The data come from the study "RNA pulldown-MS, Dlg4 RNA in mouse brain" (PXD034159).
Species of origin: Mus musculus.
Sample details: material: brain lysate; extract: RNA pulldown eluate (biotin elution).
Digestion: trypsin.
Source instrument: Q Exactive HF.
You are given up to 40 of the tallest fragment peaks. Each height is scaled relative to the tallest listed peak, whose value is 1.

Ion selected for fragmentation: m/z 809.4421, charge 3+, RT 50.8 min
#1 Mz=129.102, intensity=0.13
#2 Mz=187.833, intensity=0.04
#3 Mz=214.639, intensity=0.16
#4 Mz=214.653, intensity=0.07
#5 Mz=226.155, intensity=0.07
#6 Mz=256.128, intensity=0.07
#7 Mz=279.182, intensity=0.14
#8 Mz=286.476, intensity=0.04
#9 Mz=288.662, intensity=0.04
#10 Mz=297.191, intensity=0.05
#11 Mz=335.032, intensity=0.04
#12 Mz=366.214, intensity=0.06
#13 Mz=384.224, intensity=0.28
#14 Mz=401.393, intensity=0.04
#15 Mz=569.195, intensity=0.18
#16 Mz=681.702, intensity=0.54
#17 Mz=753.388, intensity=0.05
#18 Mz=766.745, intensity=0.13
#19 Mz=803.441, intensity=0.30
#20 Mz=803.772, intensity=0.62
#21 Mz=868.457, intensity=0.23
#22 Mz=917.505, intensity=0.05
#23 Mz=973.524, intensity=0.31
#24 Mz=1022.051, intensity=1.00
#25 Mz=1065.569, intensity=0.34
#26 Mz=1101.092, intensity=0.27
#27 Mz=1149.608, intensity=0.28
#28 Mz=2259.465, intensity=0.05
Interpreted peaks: y16 2+ = 868.457, y18 2+ = 973.524, y19 2+ = 1022.051, y20 2+ = 1065.569, y21 2+ = 1101.092, y22 2+ = 1149.608, y22 3+ = 766.745, b2 = 226.155, b3 = 297.191, b4 = 384.224, b3-H2O = 279.182, b4-H2O = 366.214, prec-H2O 3+ = 803.441, prec-NH3 3+ = 803.772, int(PAS) = 256.128
Best hit: KPASPPLPAGQQERPSLIPETGR [probable]
Formula: C106H176N32O33 | Calculated monoisotopic mass: 2425.3078 Da | Share of listed intensity explained: 74% | Bond coverage: 6 of 22 | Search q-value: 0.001 | Protein match: Capping protein-inhibiting regulator of actin dynamics (Cracd, Q5PR69) | Organism: Mus musculus | Observed mass: 2425.304 Da